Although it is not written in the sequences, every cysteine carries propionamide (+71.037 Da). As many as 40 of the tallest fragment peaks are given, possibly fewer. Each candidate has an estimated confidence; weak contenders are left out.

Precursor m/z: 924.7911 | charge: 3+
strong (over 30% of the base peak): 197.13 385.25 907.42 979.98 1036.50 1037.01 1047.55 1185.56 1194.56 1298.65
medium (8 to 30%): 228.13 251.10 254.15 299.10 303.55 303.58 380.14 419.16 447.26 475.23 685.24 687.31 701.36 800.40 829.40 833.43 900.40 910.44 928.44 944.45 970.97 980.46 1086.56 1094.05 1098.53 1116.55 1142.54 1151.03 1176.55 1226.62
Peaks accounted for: 385.25 -> y(4) | 701.36 -> y(7) +NDS | 687.31 -> b(6) | 800.40 -> b(7) +I | 928.44 -> b(8) +Q | 1116.55 -> b(10) +ST | 944.45 -> b(17)++ | 979.98 -> b(18)++ +A | 1036.50 -> b(19)++ +L | 1151.03 -> b(21)++ +ND | 1194.56 -> b(22)++ +S | 1298.65 -> y(13)-H2O | 419.16 -> b(4)-H2O | 910.44 -> b(8)-H2O | 1098.53 -> b(10)-H2O | 1226.62 -> b(11)-H2O | 970.97 -> b(18)-H2O++ | 1142.54 -> b(21)-NH3++ | 1185.56 -> b(22)-H2O++ | 197.13 -> internal-PV | 228.13 -> internal-LN | 254.15 -> internal-PVG
Assignment: ESGYLHIQSTKPDTVGCALNDSPVGL (0.90)
Formula: C119H190N32O42S; Calculated mass: 2771.3436 Da; Share of listed intensity explained: 62%; Bond coverage: 9 of 25; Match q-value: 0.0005; From protein: Epoxide hydrolase 1 (EPHX1, A0A3Q1M9R4); Protein positions: 354-379; Neutral mass: 2771.351 Da; Cleavage: one end was not made by the enzyme

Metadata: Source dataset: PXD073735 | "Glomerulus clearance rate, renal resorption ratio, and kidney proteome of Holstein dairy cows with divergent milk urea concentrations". The biological material was derived from Bos taurus. Sample conditions: strain: German Holstein; material: kidney cortex and medulla; medium: total mixed ration, 15% crude protein. Peptides were generated by digestion with trypsin. Recorded on Q Exactive HF.